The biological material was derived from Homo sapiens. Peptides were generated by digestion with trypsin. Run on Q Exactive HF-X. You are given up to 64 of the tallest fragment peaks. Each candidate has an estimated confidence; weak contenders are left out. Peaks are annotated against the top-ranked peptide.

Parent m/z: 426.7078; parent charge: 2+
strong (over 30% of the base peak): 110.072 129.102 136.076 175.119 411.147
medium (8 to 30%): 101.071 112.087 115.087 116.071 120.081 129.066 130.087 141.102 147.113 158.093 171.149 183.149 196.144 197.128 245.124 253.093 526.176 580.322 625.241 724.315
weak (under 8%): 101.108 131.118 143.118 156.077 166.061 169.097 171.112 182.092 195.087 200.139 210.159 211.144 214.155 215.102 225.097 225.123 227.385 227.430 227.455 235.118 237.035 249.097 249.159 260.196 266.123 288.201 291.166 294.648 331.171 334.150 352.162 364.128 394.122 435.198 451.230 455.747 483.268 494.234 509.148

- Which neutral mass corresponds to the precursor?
  By the relation M = (m/z − 1.00728) × 2, M is 851.401 Da.

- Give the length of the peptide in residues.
  7 residues in total.

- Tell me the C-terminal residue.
  The residue is arginine (R).

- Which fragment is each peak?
  y1 +R = 175.119 | y3 +C[Methylthio]S = 411.147 | y4 +D = 526.176 | y5 +V = 625.241 | y6 +V = 724.315 | y1-17 = 158.093 | y2-17 = 245.124 | y3-17 = 394.122 | y4-17 = 509.148 | b2-18 = 210.159 | b2-17 = 211.144 | a1 = 101.108 | immonium R-17 = 112.087

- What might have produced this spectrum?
  KVVDC[Methylthio]SR
Conf.: 0.99

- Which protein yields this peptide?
  High affinity cationic amino acid transporter 1 (SLC7A1, P30825), residues 17 to 23.

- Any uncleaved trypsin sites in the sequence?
  The chain stayed uncut after K1, which makes 1.